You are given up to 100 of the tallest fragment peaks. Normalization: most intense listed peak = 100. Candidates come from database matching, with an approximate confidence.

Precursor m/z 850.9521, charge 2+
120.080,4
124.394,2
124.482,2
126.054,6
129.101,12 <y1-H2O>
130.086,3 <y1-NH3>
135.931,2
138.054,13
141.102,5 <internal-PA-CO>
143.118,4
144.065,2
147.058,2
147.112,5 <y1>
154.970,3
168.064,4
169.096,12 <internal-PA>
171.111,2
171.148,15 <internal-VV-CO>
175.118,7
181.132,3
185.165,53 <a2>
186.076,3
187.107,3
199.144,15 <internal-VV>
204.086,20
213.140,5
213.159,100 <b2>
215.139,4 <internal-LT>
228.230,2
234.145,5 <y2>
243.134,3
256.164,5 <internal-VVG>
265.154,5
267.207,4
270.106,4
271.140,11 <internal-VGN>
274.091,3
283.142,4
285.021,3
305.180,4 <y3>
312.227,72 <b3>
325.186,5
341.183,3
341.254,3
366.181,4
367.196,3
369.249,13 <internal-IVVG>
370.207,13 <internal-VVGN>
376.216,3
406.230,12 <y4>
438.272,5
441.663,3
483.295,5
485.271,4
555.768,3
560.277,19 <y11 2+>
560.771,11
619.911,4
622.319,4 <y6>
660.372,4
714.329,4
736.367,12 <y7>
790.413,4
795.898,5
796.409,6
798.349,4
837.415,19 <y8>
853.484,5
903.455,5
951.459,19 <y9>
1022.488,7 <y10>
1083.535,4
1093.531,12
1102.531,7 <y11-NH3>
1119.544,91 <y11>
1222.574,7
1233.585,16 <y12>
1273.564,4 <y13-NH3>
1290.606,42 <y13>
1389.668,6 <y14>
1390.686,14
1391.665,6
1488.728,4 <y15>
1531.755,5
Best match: VIVVGNPANTNCLTASK
Match confidence: confident
Runners-up: none
Molecular formula: C72H125N21O24S
Matched intensity: 71%
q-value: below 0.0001
Source protein: Malate dehydrogenase, cytoplasmic (MDH1, P40925)
Protein positions: 126-142
Protein's organism: Homo sapiens

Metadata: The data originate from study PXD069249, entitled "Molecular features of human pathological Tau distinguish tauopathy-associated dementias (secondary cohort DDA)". Sample: Homo sapiens. Pathological Tau was isolated from post-mortem brain tissue of people with different tauopathies to find disease-specific molecular features. This subset compares progressive supranuclear palsy, corticobasal degeneration and Pick's disease in one brain region (Brodmann area 39). The sample: material: brain tissue, Brodmann area 39; extract: sarkosyl-insoluble fraction; clinical group: progressive supranuclear palsy. The sample was digested using trypsin. Which instrument and fragmentation? Q Exactive HF and HCD.